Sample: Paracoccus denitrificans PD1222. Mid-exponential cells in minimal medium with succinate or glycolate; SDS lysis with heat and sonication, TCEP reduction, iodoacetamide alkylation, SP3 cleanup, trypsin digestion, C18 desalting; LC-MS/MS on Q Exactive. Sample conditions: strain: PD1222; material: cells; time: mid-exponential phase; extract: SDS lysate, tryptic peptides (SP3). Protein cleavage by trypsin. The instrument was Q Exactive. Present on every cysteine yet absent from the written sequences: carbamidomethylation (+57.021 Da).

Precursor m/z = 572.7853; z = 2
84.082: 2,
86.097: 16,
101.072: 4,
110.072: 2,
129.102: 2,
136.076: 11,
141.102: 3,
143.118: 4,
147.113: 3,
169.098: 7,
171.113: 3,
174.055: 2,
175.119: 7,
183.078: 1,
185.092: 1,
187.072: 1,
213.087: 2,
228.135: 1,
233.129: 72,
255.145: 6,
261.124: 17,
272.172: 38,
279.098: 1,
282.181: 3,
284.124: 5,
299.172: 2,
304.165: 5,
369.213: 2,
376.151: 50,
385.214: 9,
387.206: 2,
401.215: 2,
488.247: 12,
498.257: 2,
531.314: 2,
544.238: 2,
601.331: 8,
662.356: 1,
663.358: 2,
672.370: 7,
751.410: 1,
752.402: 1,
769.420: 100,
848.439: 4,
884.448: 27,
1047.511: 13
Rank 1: PYDPAISEPR (0.99)
Mods: none; Chemical formula: C51H77N13O17; Precursor error: +0.0 ppm; Cleavages seen: 9 of 9; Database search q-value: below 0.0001; From protein: Leucine--tRNA ligase (leuS, A1B5Q5); Observed mass: 1143.556 Da; Residues whose order the peaks leave open: none
Labelled peaks: 769.42 = y7; 233.13 = a2; 376.15 = b3; 272.17 = y2; 884.45 = y8; 261.12 = b2; 86.10 = immonium L/I; 1047.51 = y9; 488.25 = y4; 136.08 = immonium Y; 385.21 = y7^2; 601.33 = y5; 169.10 = int(PA); 672.37 = y6; 175.12 = y1; 255.15 = y2-17; 284.12 = int(DPA); 282.18 = int(PAI); 141.10 = int(PA-28); 213.09 = int(DP); 498.26 = int(PAISE); 401.22 = y3; 544.24 = b5; 369.21 = int(PAIS); 751.41 = y7-18; 752.40 = y7-17; 185.09 = int(DP-28); 279.10 = int(YD)